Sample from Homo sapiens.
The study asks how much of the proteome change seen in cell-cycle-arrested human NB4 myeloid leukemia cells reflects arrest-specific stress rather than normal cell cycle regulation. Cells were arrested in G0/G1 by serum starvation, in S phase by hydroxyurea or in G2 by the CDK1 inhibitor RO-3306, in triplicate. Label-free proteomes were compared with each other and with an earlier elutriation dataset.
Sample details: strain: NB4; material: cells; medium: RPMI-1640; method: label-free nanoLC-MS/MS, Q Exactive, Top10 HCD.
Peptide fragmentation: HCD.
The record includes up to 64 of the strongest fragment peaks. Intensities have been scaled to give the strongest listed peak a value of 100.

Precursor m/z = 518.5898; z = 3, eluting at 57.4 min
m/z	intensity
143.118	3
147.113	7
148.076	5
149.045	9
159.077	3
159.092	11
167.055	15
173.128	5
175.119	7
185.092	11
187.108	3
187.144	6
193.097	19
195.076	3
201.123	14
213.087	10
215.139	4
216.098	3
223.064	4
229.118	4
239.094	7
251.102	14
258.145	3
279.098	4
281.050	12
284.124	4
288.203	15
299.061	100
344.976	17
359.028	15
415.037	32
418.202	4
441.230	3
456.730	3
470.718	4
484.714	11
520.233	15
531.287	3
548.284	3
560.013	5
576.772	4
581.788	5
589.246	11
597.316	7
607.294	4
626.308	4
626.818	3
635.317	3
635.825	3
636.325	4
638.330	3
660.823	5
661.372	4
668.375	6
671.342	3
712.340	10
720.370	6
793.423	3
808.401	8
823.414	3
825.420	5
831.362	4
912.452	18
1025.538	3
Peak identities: {"y1 +R": 175.119, "y2 +I": 288.203, "y5 +GHD": 597.316, "y6 +D": 712.340, "y7 +L": 825.420, "y8 +S": 912.452, "y8^2+": 456.730, "y9 +I": 1025.538, "y12^2+ +SGT": 635.825, "y13^2+ +A": 671.342, "b2 +DP": 213.087, "b3 +A": 284.124, "y7-NH3": 808.401, "y12-H2O^2+": 626.818, "b2-H2O": 195.076, "a2": 185.092, "int(ASG)": 216.098, "y12^2+ 13C": 636.325}
What it could be:
  DPASGTISLDGHDIR 0.99
Modified residues: none | Chemical formula: C64H104N20O25 | Matched intensity: 22% | Source protein: ATP-binding cassette sub-family B member 10, mitochondrial (ABCB10, Q9NRK6)